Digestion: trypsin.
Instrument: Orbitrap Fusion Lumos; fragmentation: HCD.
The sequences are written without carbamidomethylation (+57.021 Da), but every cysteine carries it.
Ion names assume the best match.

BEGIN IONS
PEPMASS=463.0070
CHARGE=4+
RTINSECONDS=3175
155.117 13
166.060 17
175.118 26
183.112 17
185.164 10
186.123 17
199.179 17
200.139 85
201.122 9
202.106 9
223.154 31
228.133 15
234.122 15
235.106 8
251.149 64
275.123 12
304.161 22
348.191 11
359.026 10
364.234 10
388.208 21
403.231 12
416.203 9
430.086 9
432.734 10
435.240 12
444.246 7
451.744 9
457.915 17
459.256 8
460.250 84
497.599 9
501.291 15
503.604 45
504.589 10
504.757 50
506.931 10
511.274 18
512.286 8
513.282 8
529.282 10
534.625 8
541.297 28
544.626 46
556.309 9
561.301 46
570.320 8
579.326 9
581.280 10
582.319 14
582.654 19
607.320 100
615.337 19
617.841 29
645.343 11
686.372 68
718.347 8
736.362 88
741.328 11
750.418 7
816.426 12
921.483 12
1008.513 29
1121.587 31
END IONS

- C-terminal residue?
  Arginine, R.

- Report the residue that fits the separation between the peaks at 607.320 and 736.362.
  The interval measures 129.042 and matches glutamate (E), residue mass 129.043.

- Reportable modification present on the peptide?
  No modifications to list.

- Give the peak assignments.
  * 175.118 = y1
* 304.161 = y2
* 403.231 = y3
* 460.250 = y4
* 607.320 = y5
* 736.362 = y6
* 432.734 = y7²⁺
* 921.483 = y8
* 1008.513 = y9
* 504.757 = y9²⁺
* 1121.587 = y10
* 561.301 = y10²⁺
* 617.841 = y11²⁺
* 686.372 = y12²⁺
* 457.915 = y12³⁺
* 503.604 = y13³⁺
* 541.297 = y14³⁺
* 228.133 = b2
* 615.337 = b5
* 718.347 = y6-H2O
* 200.139 = a2
* 183.112 = int. LS-H2O
* 186.123 = int. GK
* 201.122 = int. LS
* 223.154 = int. LH-CO
* 251.149 = int. LH
* 275.123 = int. HH
* 364.234 = int. LLH
* 388.208 = int. LHH
* 501.291 = int. LLHH

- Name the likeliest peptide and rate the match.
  {"NLLHHILSGKEFGVER": "99%"}

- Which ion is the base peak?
  The ion y5 accounts for m/z 607.320: the last 5 residues (FGVER), charge 1+.

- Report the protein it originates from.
  Phosphorylase b kinase regulatory subunit alpha, skeletal muscle isoform (Phka1, P18826), residues 957 to 972.

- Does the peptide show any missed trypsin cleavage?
  1, C-terminal to K10.

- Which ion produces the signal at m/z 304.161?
  Identity of m/z 304.161: y2 - the last 2 residues (ER), charge 1+.